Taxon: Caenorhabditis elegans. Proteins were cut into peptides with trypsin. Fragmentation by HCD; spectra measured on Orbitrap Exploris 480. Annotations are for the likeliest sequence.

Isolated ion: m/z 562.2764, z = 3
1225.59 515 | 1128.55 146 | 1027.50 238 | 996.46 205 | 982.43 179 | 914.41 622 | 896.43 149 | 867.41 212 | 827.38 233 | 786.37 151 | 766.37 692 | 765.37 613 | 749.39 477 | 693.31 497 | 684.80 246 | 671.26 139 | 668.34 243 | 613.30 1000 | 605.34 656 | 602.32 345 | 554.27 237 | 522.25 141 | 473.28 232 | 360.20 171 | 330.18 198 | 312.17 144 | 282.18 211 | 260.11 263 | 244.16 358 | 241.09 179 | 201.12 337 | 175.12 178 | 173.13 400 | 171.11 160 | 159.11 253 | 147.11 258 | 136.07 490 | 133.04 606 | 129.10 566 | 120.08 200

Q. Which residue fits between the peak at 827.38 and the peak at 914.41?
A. The match is serine (S): gap 87.03, residue mass 87.03.

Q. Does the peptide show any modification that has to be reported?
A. Yes. Modification list: carbamidomethylation on C4 and carbamidomethylation on C11.

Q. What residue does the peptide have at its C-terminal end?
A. Lysine, written K.

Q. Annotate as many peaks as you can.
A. 613.30 [y11^2]; 914.41 [y8]; 133.04 [immonium C(cam)]; 129.10 [y1-H2O]; 1225.59 [y11]; 693.31 [y12^2]; 173.13 [a2]; 244.16 [y2]; 201.12 [b2]; 147.11 [y1]; 684.80 [y12-NH3^2]; 1027.50 [y9]; 827.38 [y7]; 282.18 [b3-H2O]; 786.37 [y14^2]; 1128.55 [y10]

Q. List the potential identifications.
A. ISVC(+57.02)PTLSGTC(+57.02)HQPK
Match probability: 0.99